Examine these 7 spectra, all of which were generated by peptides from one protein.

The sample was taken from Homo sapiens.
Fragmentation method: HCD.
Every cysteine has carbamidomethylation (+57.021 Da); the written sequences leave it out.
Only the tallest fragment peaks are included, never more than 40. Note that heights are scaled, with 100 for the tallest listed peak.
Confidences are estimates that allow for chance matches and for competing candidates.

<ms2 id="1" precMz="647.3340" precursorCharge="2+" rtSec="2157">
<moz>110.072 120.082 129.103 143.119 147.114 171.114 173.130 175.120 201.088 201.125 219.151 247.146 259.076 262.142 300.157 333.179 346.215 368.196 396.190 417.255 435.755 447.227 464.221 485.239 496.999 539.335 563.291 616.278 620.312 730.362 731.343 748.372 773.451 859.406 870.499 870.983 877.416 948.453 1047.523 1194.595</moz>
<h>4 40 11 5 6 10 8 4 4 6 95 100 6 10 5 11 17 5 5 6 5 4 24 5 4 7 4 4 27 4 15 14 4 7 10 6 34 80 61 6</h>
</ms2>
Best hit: VFVAEQGVMADK, near certain
Fragment matches: {"120.082": "immonium F", "129.103": "y1-H2O", "143.119": "VA-CO internal", "147.114": "y1", "171.114": "VA internal", "201.088": "AE internal", "219.151": "a2", "247.146": "b2", "262.142": "y2", "300.157": "VAE internal", "333.179": "y3", "346.215": "b3", "417.255": "b4", "447.227": "FVAE internal", "464.221": "y4", "563.291": "y5", "620.312": "y6", "730.362": "y7-H2O", "731.343": "y7-NH3", "748.372": "y7", "859.406": "y8-H2O", "877.416": "y8", "948.453": "y9", "1047.523": "y10", "1194.595": "y11"}

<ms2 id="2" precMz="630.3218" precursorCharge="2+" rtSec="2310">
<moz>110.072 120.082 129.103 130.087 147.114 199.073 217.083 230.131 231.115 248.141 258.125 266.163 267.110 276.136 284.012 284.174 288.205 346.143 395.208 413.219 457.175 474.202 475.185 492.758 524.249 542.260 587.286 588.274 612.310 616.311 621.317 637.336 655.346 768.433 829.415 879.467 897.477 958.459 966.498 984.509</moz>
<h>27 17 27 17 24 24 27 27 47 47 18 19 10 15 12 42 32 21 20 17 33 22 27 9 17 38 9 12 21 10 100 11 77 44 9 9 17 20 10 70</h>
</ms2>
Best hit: QFSQ(deam)ILEEHK, near certain
Fragment matches: {"110.072": "immonium H", "120.082": "immonium F", "129.103": "y1-H2O", "130.087": "y1-NH3", "147.114": "y1", "199.073": "SQ(deam)-H2O internal", "217.083": "SQ(deam) internal", "248.141": "a2", "258.125": "b2-H2O", "266.163": "y2-H2O", "267.110": "EH internal", "276.136": "b2", "284.174": "y2", "346.143": "b3-NH3", "395.208": "y3-H2O", "413.219": "y3", "474.202": "b4-H2O", "475.185": "b4-NH3", "492.758": "y8²⁺", "524.249": "y4-H2O", "542.260": "y4", "587.286": "b5-H2O", "588.274": "b5-NH3", "621.317": "parent-H2O²⁺", "637.336": "y5-H2O", "655.346": "y5", "768.433": "y6", "829.415": "b7-H2O", "879.467": "y7-H2O", "897.477": "y7", "958.459": "b8-H2O", "966.498": "y8-H2O", "984.509": "y8"}

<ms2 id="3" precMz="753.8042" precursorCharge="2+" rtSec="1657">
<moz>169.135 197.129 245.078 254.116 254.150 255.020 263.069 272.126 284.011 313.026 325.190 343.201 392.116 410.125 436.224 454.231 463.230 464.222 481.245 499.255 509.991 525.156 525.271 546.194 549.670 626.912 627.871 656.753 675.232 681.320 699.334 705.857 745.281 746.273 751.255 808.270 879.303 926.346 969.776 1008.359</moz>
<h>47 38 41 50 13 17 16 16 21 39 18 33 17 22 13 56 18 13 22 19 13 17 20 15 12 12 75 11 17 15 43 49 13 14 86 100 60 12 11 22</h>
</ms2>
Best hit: SSPVGAEAGPEDM(ox)ED, near certain
Fragment matches: {"169.135": "PV-CO internal", "197.129": "PV internal", "245.078": "y2-H2O", "254.116": "b3-H2O", "254.150": "PVG internal", "263.069": "DM(ox) internal", "272.126": "b3", "325.190": "PVGA internal", "392.116": "y3-H2O", "410.125": "y3", "454.231": "PVGAE internal", "481.245": "b6-H2O", "499.255": "b6", "525.156": "y4", "525.271": "PVGAEA internal", "681.320": "b8-H2O", "699.334": "b8", "745.281": "parent-NH3²⁺", "751.255": "y6", "808.270": "y7", "879.303": "y8", "1008.359": "y9"}

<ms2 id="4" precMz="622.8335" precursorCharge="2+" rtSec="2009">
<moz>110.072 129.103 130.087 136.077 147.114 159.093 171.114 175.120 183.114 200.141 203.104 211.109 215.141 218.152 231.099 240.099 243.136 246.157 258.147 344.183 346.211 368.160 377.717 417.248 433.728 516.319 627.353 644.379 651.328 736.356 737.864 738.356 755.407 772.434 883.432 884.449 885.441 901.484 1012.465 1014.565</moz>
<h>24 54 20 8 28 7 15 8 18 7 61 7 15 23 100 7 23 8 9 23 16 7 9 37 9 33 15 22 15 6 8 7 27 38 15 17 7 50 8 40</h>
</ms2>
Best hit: TELEQQVAQAK, near certain
Fragment matches: {"129.103": "y1-H2O", "130.087": "y1-NH3", "147.114": "y1", "171.114": "VA internal", "200.141": "y2-H2O", "203.104": "a2", "215.141": "EL-CO internal", "218.152": "y2", "231.099": "b2", "243.136": "EL internal", "344.183": "b3", "346.211": "y3", "417.248": "y4", "516.319": "y5", "627.353": "y6-NH3", "644.379": "y6", "755.407": "y7-NH3", "772.434": "y7", "884.449": "y8-NH3", "901.484": "y8", "1014.565": "y9"}

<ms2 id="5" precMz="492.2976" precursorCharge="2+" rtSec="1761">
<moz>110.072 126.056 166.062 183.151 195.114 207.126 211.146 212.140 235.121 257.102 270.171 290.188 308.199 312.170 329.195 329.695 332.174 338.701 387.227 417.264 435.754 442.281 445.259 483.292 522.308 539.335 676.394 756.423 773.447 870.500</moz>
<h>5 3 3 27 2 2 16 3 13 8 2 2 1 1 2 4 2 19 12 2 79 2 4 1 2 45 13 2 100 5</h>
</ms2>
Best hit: LPPHPLGPR, near certain
Fragment matches: {"110.072": "immonium H", "183.151": "a2", "195.114": "PP internal", "207.126": "PH-CO internal", "211.146": "b2", "235.121": "PH internal", "270.171": "y5²⁺", "290.188": "b3-H2O", "308.199": "b3", "312.170": "y3-NH3", "329.195": "y3", "332.174": "PPH internal", "338.701": "y6²⁺", "387.227": "y7²⁺", "417.264": "a4", "435.754": "y8²⁺", "442.281": "y4", "445.259": "b4", "483.292": "parent-H2O²⁺", "522.308": "y5-NH3", "539.335": "y5", "676.394": "y6", "756.423": "y7-NH3", "773.447": "y7", "870.500": "y8"}

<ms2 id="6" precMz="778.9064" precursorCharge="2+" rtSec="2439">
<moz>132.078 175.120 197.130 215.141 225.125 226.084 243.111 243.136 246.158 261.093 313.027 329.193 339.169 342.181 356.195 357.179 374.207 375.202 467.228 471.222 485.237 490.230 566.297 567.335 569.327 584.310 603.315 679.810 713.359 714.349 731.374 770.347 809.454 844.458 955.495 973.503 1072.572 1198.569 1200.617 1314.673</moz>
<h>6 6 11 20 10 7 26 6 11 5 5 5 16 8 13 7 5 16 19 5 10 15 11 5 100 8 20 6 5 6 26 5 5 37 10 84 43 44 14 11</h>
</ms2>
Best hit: EINQVELQLDEAR, near certain
Fragment matches: {"175.120": "y1", "215.141": "a2", "225.125": "b2-H2O", "243.111": "NQ internal", "243.136": "b2", "246.158": "y2", "339.169": "b3-H2O", "342.181": "NQV internal", "356.195": "INQ internal", "357.179": "b3", "375.202": "y3", "467.228": "b4-H2O", "471.222": "NQVE internal", "485.237": "b4", "490.230": "y4", "566.297": "b5-H2O", "584.310": "b5", "603.315": "y5", "713.359": "b6", "714.349": "y6-NH3", "731.374": "y6", "844.458": "y7", "955.495": "y8-H2O", "973.503": "y8", "1072.572": "y9", "1314.673": "y11"}

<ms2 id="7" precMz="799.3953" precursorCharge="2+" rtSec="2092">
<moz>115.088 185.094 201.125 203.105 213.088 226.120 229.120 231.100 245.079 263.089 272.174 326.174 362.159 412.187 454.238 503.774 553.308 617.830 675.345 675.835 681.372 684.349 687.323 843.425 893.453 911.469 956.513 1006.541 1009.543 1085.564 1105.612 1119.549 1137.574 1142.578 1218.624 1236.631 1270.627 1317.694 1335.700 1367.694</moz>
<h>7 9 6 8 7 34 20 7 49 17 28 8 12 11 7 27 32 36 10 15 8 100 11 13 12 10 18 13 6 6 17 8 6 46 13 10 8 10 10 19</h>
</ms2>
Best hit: ETPQGELRPEVVED, near certain
Fragment matches: {"201.125": "EV-CO internal", "203.105": "a2", "213.088": "b2-H2O", "226.120": "PQ internal", "229.120": "EV internal", "231.100": "b2", "245.079": "y2-H2O", "263.089": "y2", "326.174": "PEV internal", "362.159": "y3", "412.187": "PQGE internal", "675.345": "y12-H2O²⁺", "675.835": "y12-NH3²⁺", "681.372": "PQGELR internal", "684.349": "y12²⁺", "687.323": "y6", "843.425": "y7", "893.453": "b8-H2O", "911.469": "b8", "956.513": "y8", "1085.564": "y9", "1119.549": "b10-H2O", "1142.578": "y10", "1218.624": "b11-H2O", "1236.631": "b11", "1270.627": "y11", "1317.694": "b12-H2O", "1335.700": "b12", "1367.694": "y12"}

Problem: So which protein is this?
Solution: SH3 domain-binding protein 5-like (SH3BP5L, Q7L8J4).

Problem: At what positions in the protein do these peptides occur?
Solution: ETPQGELRPEVVED (12-25), EINQVELQLDEAR (73-85), VFVAEQGVMADK (151-162), QFSQILEEHK (231-240), TELEQQVAQAK (244-254), LPPHPLGPR (279-287), SSPVGAEAGPEDMED (289-303).

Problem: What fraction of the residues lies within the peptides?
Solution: The sequence coverage is 84 of 393 residues, equal to 21%.